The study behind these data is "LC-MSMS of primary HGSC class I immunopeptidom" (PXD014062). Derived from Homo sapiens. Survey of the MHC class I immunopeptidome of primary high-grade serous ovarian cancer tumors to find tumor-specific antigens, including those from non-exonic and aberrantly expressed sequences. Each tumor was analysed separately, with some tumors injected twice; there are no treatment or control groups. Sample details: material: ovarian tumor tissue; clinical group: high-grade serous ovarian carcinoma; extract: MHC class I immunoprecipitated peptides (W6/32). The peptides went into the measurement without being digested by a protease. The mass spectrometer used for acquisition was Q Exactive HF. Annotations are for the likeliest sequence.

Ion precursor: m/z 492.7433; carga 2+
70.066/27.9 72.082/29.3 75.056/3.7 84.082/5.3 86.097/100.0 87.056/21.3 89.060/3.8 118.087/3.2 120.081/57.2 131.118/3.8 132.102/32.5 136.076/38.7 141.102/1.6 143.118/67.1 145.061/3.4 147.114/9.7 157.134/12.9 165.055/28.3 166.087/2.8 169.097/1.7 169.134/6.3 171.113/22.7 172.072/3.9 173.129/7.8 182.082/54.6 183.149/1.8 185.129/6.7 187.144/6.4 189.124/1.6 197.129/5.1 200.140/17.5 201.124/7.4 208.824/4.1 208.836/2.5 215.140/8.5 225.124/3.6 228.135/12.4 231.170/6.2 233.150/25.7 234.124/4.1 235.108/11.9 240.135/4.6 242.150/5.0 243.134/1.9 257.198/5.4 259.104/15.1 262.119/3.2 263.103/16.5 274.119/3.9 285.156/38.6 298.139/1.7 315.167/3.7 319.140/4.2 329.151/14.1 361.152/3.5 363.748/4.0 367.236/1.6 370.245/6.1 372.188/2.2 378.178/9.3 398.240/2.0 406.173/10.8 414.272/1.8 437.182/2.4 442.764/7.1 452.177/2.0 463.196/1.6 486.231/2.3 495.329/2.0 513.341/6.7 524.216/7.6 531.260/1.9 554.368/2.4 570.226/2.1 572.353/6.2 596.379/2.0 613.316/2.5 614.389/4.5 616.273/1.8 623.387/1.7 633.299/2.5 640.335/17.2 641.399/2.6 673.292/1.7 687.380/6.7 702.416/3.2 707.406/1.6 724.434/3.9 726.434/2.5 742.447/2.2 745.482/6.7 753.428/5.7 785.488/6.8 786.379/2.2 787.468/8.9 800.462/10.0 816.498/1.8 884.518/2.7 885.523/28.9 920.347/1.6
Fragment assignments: y1 = 182.082; y2 = 329.151; b2 = 171.113; b3 = 285.156; b4 = 398.240; y5-NH3 = 570.226; b8-NH3 = 786.379; a2 = 143.118; a4 = 370.245; internal-SGN = 259.104; internal-NIS = 315.167; internal-GNF = 319.140; internal-NISG = 372.188; internal-SGNF = 406.173; L/I immonium = 86.097; N immonium = 87.056; F immonium = 120.081; Y immonium = 136.076
Interpretation: GINISGNFY - highly likely, 95%
Elemental formula: C45H65N11O14 | Precursor error: +0.8 ppm | Intensity explained: 46% | From protein: Large ribosomal subunit protein uL13 (RPL13A, P40429) | Protein positions: 40-48 | Species: Homo sapiens | Measured neutral mass: 983.472 Da